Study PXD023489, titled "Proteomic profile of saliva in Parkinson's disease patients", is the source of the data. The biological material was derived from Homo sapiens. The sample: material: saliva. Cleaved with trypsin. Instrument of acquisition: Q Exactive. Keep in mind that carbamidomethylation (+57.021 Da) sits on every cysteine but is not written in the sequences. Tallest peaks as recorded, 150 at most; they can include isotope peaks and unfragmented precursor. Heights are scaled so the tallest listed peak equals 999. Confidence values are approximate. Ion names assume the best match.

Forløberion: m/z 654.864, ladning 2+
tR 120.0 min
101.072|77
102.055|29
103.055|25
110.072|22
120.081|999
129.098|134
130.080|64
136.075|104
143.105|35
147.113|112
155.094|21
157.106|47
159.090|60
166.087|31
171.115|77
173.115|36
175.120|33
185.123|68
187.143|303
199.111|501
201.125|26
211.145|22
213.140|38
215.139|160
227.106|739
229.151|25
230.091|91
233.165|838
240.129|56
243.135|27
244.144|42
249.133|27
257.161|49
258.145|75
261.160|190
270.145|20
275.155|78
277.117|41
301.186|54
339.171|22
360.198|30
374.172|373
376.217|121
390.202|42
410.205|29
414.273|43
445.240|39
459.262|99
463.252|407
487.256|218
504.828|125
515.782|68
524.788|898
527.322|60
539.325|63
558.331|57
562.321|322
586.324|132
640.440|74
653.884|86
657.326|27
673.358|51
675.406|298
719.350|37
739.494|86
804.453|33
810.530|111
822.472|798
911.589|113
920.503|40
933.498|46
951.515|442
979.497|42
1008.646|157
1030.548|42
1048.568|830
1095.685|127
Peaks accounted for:
y1 +K 147.113
y3 +TQ 376.217
y4 +S 463.252
y5 +V 562.321
y6 +L 675.406
y7 +F 822.472
y8 +E 951.515
y9 +P 1048.568
y9(2+) 524.788
b2 +FL 261.160
b4 +PE 487.256
y2-18 257.161
y2-17 258.145
y4-18 445.240
y9-18(2+) 515.782
a2 233.165
a4 459.262
internal LP 211.145
internal EF 277.117
internal PEF 374.172
internal EFL 390.202
internal PEFLV 586.324
internal PEFLVS 673.358
immonium Q 101.072
immonium E 102.055
immonium F 120.081
Hits:
1. FLPEFLVSTQK (prob. 0.99)
PTMs: none
Formula: C63H97N13O17
Matched intensity: 63%
Cleavages seen: 8 of 10
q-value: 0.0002
From protein: Leukocyte elastase inhibitor (SERPINB1, P30740)
Specificity: one end was not made by the enzyme